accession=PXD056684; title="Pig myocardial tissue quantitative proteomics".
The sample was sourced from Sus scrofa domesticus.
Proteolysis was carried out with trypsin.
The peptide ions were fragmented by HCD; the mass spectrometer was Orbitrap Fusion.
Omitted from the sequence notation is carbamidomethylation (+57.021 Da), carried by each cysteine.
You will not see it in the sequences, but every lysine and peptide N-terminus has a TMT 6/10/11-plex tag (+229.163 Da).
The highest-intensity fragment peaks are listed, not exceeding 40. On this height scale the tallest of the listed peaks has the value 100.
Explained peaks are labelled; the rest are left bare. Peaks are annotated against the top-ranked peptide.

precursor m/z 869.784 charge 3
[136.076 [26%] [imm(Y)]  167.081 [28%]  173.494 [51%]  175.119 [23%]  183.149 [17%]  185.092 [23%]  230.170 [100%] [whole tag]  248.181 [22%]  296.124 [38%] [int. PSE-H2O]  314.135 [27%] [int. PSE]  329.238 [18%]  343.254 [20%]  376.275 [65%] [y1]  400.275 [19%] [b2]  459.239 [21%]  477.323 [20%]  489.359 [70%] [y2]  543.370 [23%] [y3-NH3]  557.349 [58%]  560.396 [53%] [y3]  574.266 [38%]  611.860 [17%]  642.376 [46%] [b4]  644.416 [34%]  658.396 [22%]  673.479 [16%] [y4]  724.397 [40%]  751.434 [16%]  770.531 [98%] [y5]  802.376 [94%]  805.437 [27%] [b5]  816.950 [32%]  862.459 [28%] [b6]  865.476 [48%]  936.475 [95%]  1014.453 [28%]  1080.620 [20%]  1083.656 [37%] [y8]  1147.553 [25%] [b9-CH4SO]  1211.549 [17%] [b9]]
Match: AVNQYGM[Oxidation]SDPSEPSEPIALK (confidence 99%)
Modifications: oxidation on M7
Share of listed intensity explained: 48%
Bond coverage: 11 of 19
Order not shown by the fragments: A1-V2, N3-Q4, M7-D9, P10-E12, P13-E15